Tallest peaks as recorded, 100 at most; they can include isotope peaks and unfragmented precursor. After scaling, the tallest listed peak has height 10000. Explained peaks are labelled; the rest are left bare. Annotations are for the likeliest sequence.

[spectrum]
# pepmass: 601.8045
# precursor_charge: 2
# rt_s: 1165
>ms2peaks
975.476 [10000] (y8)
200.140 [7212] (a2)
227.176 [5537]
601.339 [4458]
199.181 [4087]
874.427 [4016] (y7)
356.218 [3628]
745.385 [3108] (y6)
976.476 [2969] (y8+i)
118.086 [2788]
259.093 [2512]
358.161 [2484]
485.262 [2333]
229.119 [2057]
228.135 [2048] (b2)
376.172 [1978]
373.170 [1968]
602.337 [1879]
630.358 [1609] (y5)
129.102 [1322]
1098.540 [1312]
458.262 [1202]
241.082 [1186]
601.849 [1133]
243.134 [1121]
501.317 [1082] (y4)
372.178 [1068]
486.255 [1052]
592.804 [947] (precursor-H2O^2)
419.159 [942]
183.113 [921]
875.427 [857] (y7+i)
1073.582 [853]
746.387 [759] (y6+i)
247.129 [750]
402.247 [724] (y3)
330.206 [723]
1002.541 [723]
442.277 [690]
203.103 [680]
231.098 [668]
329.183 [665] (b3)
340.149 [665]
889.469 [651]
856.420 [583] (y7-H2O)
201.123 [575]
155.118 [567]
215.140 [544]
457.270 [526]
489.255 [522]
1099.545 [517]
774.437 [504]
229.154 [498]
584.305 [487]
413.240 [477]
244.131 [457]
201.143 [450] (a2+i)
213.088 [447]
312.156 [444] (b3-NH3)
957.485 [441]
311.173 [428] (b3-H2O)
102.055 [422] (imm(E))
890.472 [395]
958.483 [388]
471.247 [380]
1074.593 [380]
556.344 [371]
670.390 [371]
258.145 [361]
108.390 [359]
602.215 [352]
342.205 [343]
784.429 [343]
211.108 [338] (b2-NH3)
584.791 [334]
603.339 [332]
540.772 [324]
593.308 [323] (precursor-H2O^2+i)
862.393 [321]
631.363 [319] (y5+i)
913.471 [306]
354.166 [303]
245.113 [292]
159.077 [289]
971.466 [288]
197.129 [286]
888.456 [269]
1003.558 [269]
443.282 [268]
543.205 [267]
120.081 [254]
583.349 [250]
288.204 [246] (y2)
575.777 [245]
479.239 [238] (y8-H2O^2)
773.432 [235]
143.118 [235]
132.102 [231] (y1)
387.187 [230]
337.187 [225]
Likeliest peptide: NLTEDEVNRL
Confidence in the match: confident
Modifications: none
Monoisotopic mass: 1201.5939 Da
Cleavages seen: 8 of 9
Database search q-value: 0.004
Neutral mass: 1201.594 Da
Order taken from the database: N1-L2

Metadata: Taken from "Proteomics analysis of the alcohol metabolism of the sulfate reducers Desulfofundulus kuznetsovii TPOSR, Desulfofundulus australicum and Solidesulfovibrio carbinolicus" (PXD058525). The proteins were cleaved with trypsin. Spectra from Orbitrap Exploris 480, fragmentation method HCD.